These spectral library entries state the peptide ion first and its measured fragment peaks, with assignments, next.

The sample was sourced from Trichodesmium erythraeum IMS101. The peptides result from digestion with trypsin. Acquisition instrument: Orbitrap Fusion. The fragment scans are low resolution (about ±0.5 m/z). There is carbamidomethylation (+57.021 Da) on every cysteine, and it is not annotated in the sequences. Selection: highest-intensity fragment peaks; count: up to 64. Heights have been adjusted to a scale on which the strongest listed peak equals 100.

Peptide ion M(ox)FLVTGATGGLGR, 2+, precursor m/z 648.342
129.1, 8%
136.1, 22%
143.2, 15%
171.1, 9%
175.1, 21% (y1)
185.1, 10%
203.1, 10%
231.1, 11%
267.1, 32% (a2)
268.2, 8%
295.1, 42% (b2)
304.1, 10%
316.0, 13%
333.0, 9%
344.1, 24%
402.2, 8% (y4)
408.2, 80% (b3)
409.1, 12% (b3 13C)
410.3, 11%
420.2, 13%
449.2, 15%
459.3, 12% (y5)
460.2, 12%
490.3, 8% (b4-NH3)
508.2, 9%
517.2, 8%
518.1, 11%
522.3, 8%
523.3, 9%
526.2, 9%
532.2, 8%
555.6, 7%
560.2, 16% (y6)
593.3, 9%
594.3, 8%
607.2, 10%
631.2, 10%
663.3, 7%
664.3, 10%
675.3, 11%
678.3, 8%
681.3, 8%
688.4, 38% (y8)
689.4, 14% (y8 13C)
694.9, 17%
695.2, 10%
706.2, 8%
738.7, 7%
771.3, 8% (y9-H2O)
782.3, 10%
789.4, 100% (y9)
789.8, 11%
790.4, 44%
842.3, 8%
888.4, 77% (y10)
889.5, 32% (y10 13C)
890.4, 10%
909.4, 9%
910.4, 8%
955.4, 14%
1001.6, 37% (y11)
1002.5, 18% (y11 13C)
1008.4, 19%
1009.5, 9%
Estimated confidence: almost certain, 99%

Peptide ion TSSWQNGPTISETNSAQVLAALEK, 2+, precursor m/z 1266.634
159.1, 48% (imm(W))
243.1, 19%
246.1, 21%
256.1, 25%
258.2, 55% (b3-H2O or y2-H2O)
274.2, 37%
276.2, 45% (y2)
315.1, 41%
335.2, 21%
352.1, 15%
353.1, 19%
389.2, 40% (y3)
402.2, 21%
412.2, 15%
434.2, 25% (a4)
444.2, 36% (b4-H2O)
446.2, 19%
460.3, 65% (y4)
461.2, 15% (y4 13C)
462.2, 20% (b4)
463.2, 22%
464.1, 24%
466.2, 16%
480.3, 15%
531.3, 100% (y5)
532.3, 25% (y5 13C)
554.2, 32%
555.2, 26%
572.2, 27% (b5-H2O)
573.2, 31% (b5-NH3)
577.2, 14%
590.2, 35% (b5)
595.2, 15%
644.4, 90% (y6)
645.4, 31% (y6 13C)
669.3, 14%
687.2, 19% (b6-NH3)
718.2, 19%
726.3, 20%
743.4, 59% (y7)
744.3, 28%
761.3, 16% (b7)
799.4, 19%
800.3, 19%
817.3, 23%
871.5, 32% (y8)
930.4, 15%
942.5, 20% (y9)
1029.3, 20%
1030.5, 18%
1037.4, 26%
1054.4, 15% (b10-H2O)
1055.5, 16% (b10-NH3)
1067.9, 15%
1143.5, 32% (y11)
1144.6, 18% (y11 13C)
1244.6, 29% (y12)
1245.6, 17% (y12 13C)
1443.6, 15% (y14-NH3)
1460.7, 72% (y14)
1461.7, 50% (y14 13C)
1462.6, 25%
1573.8, 17% (y15)
1828.8, 15% (y18)
Estimated confidence: almost certain, 99%

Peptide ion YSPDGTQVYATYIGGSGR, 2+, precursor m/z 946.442
183.1, 8%
213.1, 15%
270.1, 11%
287.2, 10%
353.1, 18%
372.2, 9%
422.2, 8%
428.2, 10%
433.2, 43% (y5)
440.1, 8%
471.2, 8%
499.2, 20%
533.3, 8%
535.2, 10%
546.2, 19% (y6)
559.2, 10%
570.2, 12%
581.1, 12%
583.5, 11%
598.2, 21%
599.2, 9%
615.2, 8%
625.1, 9%
626.3, 10%
649.2, 9%
664.2, 9%
667.2, 8%
701.1, 9%
709.3, 28% (y7)
717.4, 8%
743.2, 8%
755.3, 8%
766.3, 8%
776.3, 8%
795.9, 35%
804.2, 22%
808.4, 24%
810.4, 32% (y8)
830.3, 12% (b8-H2O)
837.7, 11%
855.9, 8%
875.5, 16%
881.3, 50% (y9)
882.4, 31% (y9 13C)
900.0, 8%
924.9, 11%
950.5, 29%
1022.9, 12%
1044.5, 100% (y10)
1045.4, 70% (y10 13C)
1059.8, 8%
1074.4, 9%
1094.9, 15%
1141.8, 11%
1143.5, 56% (y11)
1144.5, 44% (y11 13C)
1145.4, 11%
1209.5, 12%
1244.4, 9%
1254.4, 14%
1271.6, 57% (y12)
1272.7, 21% (y12 13C)
1372.6, 8% (y13)
1430.6, 16%
Estimated confidence: almost certain, 99%

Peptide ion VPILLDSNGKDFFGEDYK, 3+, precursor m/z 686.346
129.1, 38% (y1-H2O)
130.2, 15%
136.1, 38% (imm(Y))
147.1, 33% (y1)
169.1, 34% (a2)
175.1, 16%
183.2, 100%
185.1, 18%
197.1, 33% (b2)
199.1, 39%
211.2, 58%
227.1, 33%
228.1, 18%
244.2, 24%
279.1, 23%
310.2, 97% (y2 or b3)
311.2, 26%
324.2, 72%
325.2, 23%
410.1, 16%
417.2, 19%
425.2, 40% (y3)
437.2, 19%
438.1, 22%
527.1, 15%
552.3, 20%
555.2, 50%
577.3, 15% (b11^2+ or y15-H2O^3+)
603.3, 15% (y10^2+)
611.3, 56% (y5)
611.8, 16%
612.2, 43%
619.2, 18%
653.6, 16% (y17^3+)
664.0, 16%
703.8, 23%
704.3, 29% (y12^2+)
704.8, 19%
711.3, 20%
717.3, 15%
752.8, 22%
753.3, 15%
758.3, 35% (y6)
759.3, 37%
761.3, 27%
761.8, 42% (y13^2+)
762.3, 32%
817.8, 26%
818.3, 56% (y14^2+)
818.8, 25%
843.4, 18%
865.8, 19%
866.3, 18%
874.3, 43% (y15^2+ or b16^2+)
874.8, 91%
875.3, 86%
905.4, 47% (y7)
906.3, 28% (y7 13C)
932.0, 19%
1020.4, 70% (y8)
1021.4, 55% (y8 13C)
1205.5, 25% (y10)
1407.6, 17%
1522.5, 19%
Estimated confidence: almost certain, 99%

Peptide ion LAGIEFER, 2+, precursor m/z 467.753
129.2, 13%
130.2, 9%
136.1, 26%
143.2, 14%
156.1, 8%
157.1, 34% (a2)
158.0, 14%
175.0, 45% (y1)
176.1, 7%
185.1, 25% (b2)
197.0, 8%
201.1, 37%
202.1, 13%
207.1, 15%
221.1, 9%
225.1, 15%
233.2, 7%
235.1, 14%
242.1, 16% (b3)
249.2, 9%
269.2, 8%
271.1, 8%
272.2, 12%
277.1, 12%
287.1, 10%
288.2, 10%
328.2, 7%
333.2, 7%
364.1, 11%
372.1, 9%
390.1, 8%
418.2, 8%
434.2, 12% (y3-NH3)
435.2, 23%
451.2, 24% (y3)
452.2, 10% (y3 13C)
459.2, 7%
483.2, 7%
501.3, 10%
514.2, 23%
562.2, 8% (y4-H2O)
564.3, 12%
580.2, 47% (y4)
581.3, 15% (y4 13C)
588.3, 7%
605.3, 8%
642.3, 9%
693.3, 9% (y5)
703.4, 13%
704.3, 35%
705.3, 13%
711.3, 45%
715.3, 8%
750.3, 100% (y6)
750.9, 7%
751.4, 67%
752.4, 9%
772.4, 10%
780.4, 7%
798.3, 80%
799.4, 10%
808.4, 23%
821.4, 56% (y7)
822.4, 21% (y7 13C)
Estimated confidence: almost certain, 99%

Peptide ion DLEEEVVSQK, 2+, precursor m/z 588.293
129.2, 6%
130.2, 4%
141.1, 3%
147.1, 7% (y1)
173.2, 5%
183.1, 6%
187.2, 15%
200.8, 3%
201.2, 100% (a2)
202.1, 8%
204.2, 6%
215.1, 7%
216.1, 5%
229.1, 24% (b2)
230.1, 4%
231.1, 3%
241.1, 7%
257.2, 3% (y2-H2O)
258.2, 7% (y2-NH3)
259.1, 8%
275.2, 6% (y2)
301.2, 5%
318.2, 11%
319.2, 4%
327.2, 3%
330.1, 6% (a3)
340.2, 3% (b3-H2O)
344.2, 3% (y3-H2O)
345.2, 3%
358.1, 13% (b3)
362.2, 39% (y3)
363.2, 6% (y3 13C)
370.1, 7%
386.1, 5%
388.2, 7%
417.2, 5%
439.2, 3%
441.1, 4%
443.2, 4% (y4-H2O)
444.2, 4%
457.2, 4%
461.2, 23% (y4)
462.2, 5% (y4 13C)
469.2, 8% (b4-H2O)
487.2, 8% (b4)
499.1, 3%
501.2, 3%
518.2, 17%
519.3, 6%
544.2, 3%
560.3, 15% (y5)
561.3, 5% (y5 13C)
616.2, 3% (b5)
671.3, 4% (y6-H2O)
689.3, 18% (y6)
690.3, 6% (y6 13C)
800.4, 6% (y7-H2O)
801.4, 3%
818.4, 33% (y7)
819.4, 11% (y7 13C)
929.4, 8% (y8-H2O)
930.4, 4%
947.4, 25% (y8)
948.4, 10% (y8 13C)
Estimated confidence: almost certain, 99%